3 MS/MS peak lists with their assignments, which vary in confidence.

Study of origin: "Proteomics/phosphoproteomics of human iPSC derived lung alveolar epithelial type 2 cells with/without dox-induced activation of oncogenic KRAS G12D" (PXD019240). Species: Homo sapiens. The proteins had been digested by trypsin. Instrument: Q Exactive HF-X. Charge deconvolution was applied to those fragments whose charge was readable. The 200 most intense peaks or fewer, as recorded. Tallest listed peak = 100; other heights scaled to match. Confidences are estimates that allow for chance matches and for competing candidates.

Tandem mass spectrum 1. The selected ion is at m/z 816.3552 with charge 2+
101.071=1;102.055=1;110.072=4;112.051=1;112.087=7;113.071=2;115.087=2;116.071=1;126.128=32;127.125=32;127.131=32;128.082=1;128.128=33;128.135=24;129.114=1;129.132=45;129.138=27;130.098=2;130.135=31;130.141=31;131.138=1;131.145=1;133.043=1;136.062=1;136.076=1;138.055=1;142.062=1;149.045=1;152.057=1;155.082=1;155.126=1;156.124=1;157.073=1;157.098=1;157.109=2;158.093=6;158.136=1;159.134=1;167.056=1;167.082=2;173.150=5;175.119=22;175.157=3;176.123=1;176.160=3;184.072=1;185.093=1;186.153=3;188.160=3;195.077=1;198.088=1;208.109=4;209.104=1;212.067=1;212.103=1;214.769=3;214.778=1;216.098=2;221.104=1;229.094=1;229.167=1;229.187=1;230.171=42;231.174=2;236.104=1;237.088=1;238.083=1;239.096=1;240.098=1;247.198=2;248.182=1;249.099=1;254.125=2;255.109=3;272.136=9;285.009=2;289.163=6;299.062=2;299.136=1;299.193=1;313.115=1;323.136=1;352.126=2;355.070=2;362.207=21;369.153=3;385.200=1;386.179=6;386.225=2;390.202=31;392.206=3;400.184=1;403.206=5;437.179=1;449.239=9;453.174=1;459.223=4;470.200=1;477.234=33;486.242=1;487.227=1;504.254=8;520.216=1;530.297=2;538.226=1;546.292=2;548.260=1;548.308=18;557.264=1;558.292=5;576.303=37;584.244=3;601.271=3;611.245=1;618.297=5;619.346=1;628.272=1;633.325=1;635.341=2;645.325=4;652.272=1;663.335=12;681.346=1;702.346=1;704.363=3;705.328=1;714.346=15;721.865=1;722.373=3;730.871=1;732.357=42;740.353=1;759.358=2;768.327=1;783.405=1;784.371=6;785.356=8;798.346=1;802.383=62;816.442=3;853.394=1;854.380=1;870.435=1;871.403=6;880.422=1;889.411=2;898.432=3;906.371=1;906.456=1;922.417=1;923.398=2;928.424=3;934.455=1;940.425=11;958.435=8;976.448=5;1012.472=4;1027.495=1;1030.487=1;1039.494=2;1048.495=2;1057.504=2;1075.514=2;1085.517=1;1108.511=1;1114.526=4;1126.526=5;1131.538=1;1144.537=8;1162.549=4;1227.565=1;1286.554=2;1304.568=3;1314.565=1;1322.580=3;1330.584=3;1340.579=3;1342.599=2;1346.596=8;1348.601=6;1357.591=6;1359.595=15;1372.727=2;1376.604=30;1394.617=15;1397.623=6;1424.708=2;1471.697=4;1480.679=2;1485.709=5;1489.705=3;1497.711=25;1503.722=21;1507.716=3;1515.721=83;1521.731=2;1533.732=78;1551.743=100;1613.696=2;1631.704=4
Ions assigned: 175.119 y1; 289.163 y2; 403.206 y3; 504.254 y4; 618.297 y5; 705.328 y6; 802.383 y7; 390.202 b1; 477.234 b2; 576.303 b3; 663.335 b4; 157.109 y1-H2O; 158.093 y1-NH3; 272.136 y2-NH3; 386.179 y3-NH3; 486.242 y4-H2O; 487.227 y4-NH3; 601.271 y5-NH3; 784.371 y7-H2O; 785.356 y7-NH3; 871.403 y8-H3PO4; 958.435 y9-H3PO4; 1057.504 y10-H3PO4; 1144.537 y11-H3PO4; 459.223 b2-H2O; 558.292 b3-H2O; 645.325 b4-H2O; 732.357 b5-H3PO4; 1030.487 b8-H3PO4; 1131.538 b9-H3PO4; 362.207 a1; 449.239 a2; 548.308 a3; 635.341 a4; 1631.704 precursor; 299.136 internal PSN; 400.184 internal PSNT; 628.272 internal PSNTNN; 112.087 immonium R-NH3; 129.114 immonium R; 133.043 immonium C(cam); 230.171 whole tag; 126.128 reporter ion; 127.125 reporter ion; 127.131 reporter ion; 128.128 reporter ion; 128.135 reporter ion; 129.132 reporter ion; 129.138 reporter ion; 130.135 reporter ion; 130.141 reporter ion; 131.138 reporter ion; 131.145 reporter ion; 176.123 y1 isotope; 231.174 whole tag isotope
Ranked matches:
* (+229.16)-C(+57.02)SVSS(+79.97)PSNTNNR: 98%
Monoisotopic mass: 1630.6973 Da | Error: -0.9 ppm | Protein: Mineralocorticoid receptor (NR3C2, P08235) | Location: 308-319

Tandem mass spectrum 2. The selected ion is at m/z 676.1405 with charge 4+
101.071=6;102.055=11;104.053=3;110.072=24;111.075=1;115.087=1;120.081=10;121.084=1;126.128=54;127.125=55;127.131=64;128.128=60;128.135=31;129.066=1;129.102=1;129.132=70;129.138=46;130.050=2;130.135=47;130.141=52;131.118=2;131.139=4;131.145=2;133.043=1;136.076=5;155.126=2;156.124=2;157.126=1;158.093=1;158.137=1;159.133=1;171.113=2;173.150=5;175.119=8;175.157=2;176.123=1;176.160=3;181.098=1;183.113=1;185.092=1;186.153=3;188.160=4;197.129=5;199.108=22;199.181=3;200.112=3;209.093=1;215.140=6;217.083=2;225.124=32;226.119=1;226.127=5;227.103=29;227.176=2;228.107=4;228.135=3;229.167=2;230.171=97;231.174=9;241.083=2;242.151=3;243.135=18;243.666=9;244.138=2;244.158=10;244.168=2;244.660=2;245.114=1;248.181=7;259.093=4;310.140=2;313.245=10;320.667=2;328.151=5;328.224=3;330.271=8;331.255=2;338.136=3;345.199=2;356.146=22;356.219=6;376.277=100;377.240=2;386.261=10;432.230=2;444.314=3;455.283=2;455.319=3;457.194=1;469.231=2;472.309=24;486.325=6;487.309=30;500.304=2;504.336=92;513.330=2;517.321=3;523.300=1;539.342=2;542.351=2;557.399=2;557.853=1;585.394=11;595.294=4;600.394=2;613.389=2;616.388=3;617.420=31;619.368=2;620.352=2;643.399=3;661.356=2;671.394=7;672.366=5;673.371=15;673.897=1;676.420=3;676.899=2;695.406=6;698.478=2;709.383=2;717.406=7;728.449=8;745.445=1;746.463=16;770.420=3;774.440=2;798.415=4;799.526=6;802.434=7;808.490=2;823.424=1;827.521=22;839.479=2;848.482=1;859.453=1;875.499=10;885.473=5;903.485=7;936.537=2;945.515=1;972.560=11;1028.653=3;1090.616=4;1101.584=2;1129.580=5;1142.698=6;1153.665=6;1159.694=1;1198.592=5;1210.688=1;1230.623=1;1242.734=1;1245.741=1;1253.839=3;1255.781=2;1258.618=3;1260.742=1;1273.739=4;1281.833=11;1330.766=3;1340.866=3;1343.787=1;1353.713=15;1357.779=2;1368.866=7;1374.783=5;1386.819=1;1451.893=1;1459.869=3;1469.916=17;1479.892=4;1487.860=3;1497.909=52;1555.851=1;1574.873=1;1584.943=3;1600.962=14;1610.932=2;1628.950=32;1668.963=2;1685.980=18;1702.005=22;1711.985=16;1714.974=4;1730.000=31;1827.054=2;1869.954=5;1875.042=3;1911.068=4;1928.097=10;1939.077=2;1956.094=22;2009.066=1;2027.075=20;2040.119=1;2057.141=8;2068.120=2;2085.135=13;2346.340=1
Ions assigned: 376.277 y1; 504.336 y2; 617.420 y3; 746.463 y4; 875.499 y5; 972.560 y6; 1875.042 y12; 2346.340 y14; 243.135 b2; 356.219 b3; 827.521 b5; 1281.833 b7; 1368.866 b8; 1497.909 b9; 1628.950 b10; 1730.000 b11; 1827.054 b12; 1956.094 b13; 2085.135 b14; 486.325 y2-H2O; 487.309 y2-NH3; 244.158 y2-NH3++; 600.394 y3-NH3; 728.449 y4-H2O; 225.124 b2-H2O; 1479.892 b9-H2O; 1610.932 b10-H2O; 1711.985 b11-H2O; 1939.077 b13-NH3; 2068.120 b14-NH3; 1090.616 b15-H2O++; 102.055 a1; 215.140 a2; 328.224 a3; 799.526 a5; 1253.839 a7; 1340.866 a8; 1469.916 a9; 1600.962 a10; 1702.005 a11; 1928.097 a13; 2057.141 a14; 171.113 internal TP-CO; 181.098 internal TP-H2O; 199.108 internal TP; 199.181 internal LL-CO; 209.093 internal PE-H2O; 217.083 internal SE; 227.103 internal PE; 227.176 internal LL; 228.135 internal LN; 241.083 internal EE-H2O; 242.151 internal LQ; 259.093 internal EE; 310.140 internal TPE-H2O; 328.151 internal TPE; 338.136 internal PEE-H2O; 356.146 internal PEE; 444.314 internal NK(+229.16)-CO; 455.319 internal K(+229.16)P; 457.194 internal TPEE; 469.231 internal PEEL; 472.309 internal NK(+229.16); 542.351 internal PK(+229.16)S; 585.394 internal LNK(+229.16); 671.394 internal PK(+229.16)SE; 698.478 internal LLNK(+229.16); 802.434 internal PK(+229.16)SEM; 903.485 internal PK(+229.16)SEMT; 101.071 immonium Q; 104.053 immonium M; 230.171 whole tag; 126.128 reporter ion; 127.125 reporter ion; 127.131 reporter ion; 128.128 reporter ion; 128.135 reporter ion; 129.132 reporter ion; 129.138 reporter ion; 130.135 reporter ion; 130.141 reporter ion; 131.139 reporter ion; 131.145 reporter ion; 200.112 internal TP isotope; 226.127 b2-H2O isotope; 228.107 internal PE isotope; 231.174 whole tag isotope; 244.138 b2 isotope; 244.660 y2-NH3++ isotope
Ranked matches:
* (+42.01)-SLLNK(+229.16)PK(+229.16)SEMTPEELQK(+229.16): 99%
Monoisotopic mass: 2700.5340 Da | Error: -0.4 ppm | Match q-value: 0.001 | Protein: Small nuclear ribonucleoprotein Sm D2 (SNRPD2, P62316) | Location: 2-18

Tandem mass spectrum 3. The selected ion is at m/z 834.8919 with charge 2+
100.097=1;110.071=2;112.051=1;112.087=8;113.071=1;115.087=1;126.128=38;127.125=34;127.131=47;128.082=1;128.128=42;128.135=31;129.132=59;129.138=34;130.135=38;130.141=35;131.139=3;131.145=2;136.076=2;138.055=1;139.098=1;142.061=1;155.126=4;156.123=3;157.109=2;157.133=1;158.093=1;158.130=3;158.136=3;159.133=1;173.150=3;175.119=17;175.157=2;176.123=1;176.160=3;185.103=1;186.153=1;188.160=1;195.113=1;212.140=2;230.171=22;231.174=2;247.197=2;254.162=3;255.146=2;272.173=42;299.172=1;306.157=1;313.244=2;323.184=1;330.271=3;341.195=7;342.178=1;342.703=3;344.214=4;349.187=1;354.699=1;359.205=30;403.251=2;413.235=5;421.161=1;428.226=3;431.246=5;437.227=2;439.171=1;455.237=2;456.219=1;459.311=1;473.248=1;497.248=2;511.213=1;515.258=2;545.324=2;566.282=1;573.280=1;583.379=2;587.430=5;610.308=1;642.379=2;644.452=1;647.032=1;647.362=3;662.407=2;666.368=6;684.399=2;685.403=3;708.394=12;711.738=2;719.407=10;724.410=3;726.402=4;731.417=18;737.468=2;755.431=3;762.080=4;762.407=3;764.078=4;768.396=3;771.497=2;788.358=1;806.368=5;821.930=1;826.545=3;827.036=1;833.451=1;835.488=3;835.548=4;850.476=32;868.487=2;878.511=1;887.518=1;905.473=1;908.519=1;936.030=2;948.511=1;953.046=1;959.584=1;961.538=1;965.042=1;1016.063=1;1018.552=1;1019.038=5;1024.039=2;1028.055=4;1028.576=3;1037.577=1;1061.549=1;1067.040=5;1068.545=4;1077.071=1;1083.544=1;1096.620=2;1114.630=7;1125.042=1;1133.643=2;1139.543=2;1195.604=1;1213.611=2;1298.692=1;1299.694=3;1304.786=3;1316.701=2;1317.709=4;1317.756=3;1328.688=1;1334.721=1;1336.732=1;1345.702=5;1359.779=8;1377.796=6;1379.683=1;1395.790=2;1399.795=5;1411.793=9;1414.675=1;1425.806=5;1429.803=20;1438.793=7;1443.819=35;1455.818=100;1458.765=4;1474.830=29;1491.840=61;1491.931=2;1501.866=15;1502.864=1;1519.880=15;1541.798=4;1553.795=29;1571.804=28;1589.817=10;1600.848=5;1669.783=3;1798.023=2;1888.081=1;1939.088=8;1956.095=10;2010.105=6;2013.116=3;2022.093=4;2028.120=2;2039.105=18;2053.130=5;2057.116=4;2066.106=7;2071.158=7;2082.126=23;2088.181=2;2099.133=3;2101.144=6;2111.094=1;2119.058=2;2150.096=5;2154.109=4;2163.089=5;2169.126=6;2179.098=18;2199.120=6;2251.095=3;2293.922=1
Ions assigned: 175.119 y1; 359.205 y3; 587.430 b1; 644.452 b2; 157.109 y1-H2O; 158.093 y1-NH3; 341.195 y3-H2O; 342.178 y3-NH3; 428.226 y4-H3PO4; 112.087 immonium R-NH3; 230.171 whole tag; 126.128 reporter ion; 127.125 reporter ion; 127.131 reporter ion; 128.128 reporter ion; 128.135 reporter ion; 129.132 reporter ion; 129.138 reporter ion; 130.135 reporter ion; 130.141 reporter ion; 131.139 reporter ion; 131.145 reporter ion; 176.123 y1 isotope; 231.174 whole tag isotope
Ranked matches:
* (+229.16)-K(+229.16)GGSTSS(+79.97)S(+79.97)PSR: 25%
* (+229.16)-K(+229.16)GGS(+79.97)TSSS(+79.97)PSR: 20%
* (+229.16)-K(+229.16)GGST(+79.97)SSS(+79.97)PSR: 20%
* (+229.16)-K(+229.16)GGSTS(+79.97)SS(+79.97)PSR: 15%
* other: 20%
Protein: Delta(14)-sterol reductase LBR (LBR, Q14739) | Location: 64-74